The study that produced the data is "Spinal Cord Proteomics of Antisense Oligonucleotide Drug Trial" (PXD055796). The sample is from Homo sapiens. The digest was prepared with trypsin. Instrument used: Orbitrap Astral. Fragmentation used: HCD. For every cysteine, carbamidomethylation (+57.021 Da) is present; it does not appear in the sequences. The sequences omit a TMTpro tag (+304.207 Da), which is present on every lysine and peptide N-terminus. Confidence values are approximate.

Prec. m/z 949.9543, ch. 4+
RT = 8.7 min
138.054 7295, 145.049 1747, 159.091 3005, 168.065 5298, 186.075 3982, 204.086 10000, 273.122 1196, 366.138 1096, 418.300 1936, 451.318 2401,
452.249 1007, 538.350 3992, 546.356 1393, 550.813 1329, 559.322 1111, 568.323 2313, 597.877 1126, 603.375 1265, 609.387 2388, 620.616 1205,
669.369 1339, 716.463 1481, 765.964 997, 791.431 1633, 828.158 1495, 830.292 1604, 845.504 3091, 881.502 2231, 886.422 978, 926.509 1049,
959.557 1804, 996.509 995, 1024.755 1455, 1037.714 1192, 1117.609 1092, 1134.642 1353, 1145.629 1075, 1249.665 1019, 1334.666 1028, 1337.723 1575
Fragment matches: no assignments
Peptide call: no peptide assigned
Neutral mass: 3795.788 Da